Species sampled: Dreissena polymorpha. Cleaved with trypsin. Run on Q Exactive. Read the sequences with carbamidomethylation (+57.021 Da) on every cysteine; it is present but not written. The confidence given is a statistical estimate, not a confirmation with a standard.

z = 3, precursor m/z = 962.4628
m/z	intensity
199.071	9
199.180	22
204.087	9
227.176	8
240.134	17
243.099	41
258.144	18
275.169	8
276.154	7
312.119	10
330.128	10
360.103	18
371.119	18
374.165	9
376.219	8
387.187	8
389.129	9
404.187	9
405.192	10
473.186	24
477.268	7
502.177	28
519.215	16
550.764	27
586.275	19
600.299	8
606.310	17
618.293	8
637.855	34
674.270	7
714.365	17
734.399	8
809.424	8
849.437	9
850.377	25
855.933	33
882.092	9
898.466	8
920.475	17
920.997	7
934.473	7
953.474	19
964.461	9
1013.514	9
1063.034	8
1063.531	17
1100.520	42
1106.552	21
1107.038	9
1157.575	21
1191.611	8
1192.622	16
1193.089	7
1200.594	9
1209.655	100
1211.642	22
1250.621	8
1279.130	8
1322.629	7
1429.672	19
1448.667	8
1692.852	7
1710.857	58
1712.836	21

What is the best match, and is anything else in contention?
1) [Acetyl]-AESGDATSTNAKPAITEVHLEDETTQK	very high

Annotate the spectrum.
243.10 b2, 258.14 y2-NH3, 275.17 y2, 312.12 b3-H2O, 330.13 b3, 374.17 int STNA, 376.22 y3, 389.13 int ESGD, 477.27 y4, 502.18 b5, 550.76 y9++, 600.30 y10++, 606.31 y5, 674.27 b7, 850.38 y7, 855.93 y15++, 1063.03 y19++, 1063.53 y19++ isotope, 1100.52 y9, 1106.55 y20++, 1192.62 y22++, 1429.67 y12, 1692.85 y15-H2O, 1710.86 y15

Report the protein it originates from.
HSac2 domain-containing protein (DPMN_128953, A0A9D4H3U8), residues 2 to 28.

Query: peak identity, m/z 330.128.
The signal at m/z 330.128 is annotated b3: the first 3 residues (AES), charge 1+.

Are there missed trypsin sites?
There are none.

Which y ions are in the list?
y2, y3, y4, y5, y7, y9, y10, y12, y15, y19, y20 and y22.